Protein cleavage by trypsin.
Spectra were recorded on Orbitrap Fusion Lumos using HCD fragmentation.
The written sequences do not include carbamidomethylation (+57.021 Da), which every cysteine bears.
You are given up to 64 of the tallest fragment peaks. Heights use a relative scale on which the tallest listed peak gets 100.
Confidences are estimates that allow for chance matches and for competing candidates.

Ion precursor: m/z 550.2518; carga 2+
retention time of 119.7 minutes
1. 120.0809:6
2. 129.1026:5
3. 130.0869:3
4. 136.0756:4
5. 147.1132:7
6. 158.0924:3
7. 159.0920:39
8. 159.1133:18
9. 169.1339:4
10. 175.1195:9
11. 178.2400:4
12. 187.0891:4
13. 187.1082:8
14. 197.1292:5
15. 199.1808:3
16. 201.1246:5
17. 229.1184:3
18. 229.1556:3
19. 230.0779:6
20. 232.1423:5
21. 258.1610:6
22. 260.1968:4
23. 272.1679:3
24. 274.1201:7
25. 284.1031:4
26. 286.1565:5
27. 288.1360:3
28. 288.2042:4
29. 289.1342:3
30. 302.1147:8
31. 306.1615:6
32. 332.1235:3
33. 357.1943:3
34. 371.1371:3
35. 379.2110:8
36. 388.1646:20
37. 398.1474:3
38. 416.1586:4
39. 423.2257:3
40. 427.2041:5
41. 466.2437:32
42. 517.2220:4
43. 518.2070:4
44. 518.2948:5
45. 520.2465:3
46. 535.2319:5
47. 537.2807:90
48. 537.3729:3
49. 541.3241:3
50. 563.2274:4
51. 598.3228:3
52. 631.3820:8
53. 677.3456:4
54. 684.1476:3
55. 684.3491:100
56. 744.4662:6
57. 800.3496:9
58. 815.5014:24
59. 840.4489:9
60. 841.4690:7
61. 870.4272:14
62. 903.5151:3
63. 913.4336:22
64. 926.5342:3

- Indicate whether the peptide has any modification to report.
  None to report.

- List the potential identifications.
  GGDWFASFGR
Confidence: 99%

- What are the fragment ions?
  immonium F 120.0809; y1-NH3 158.0924; immonium W 159.0920; y1 175.1195; b3 230.0779; y2 232.1423; int(DW-CO) 274.1201; int(DW) 302.1147; y3 379.2110; a4 388.1646; b4-H2O 398.1474; b4 416.1586; y7-NH3(2+) 427.2041; y4 466.2437; a5 535.2319; y5 537.2807; b5 563.2274; y6 684.3491; y7 870.4272
Probable second peptide in the scan: VWAIILTER [z=2] - b2 286.1565; b3 357.1943; y4 518.2948; y5 631.3820; y6 744.4662; y7 815.5014; b8 926.5342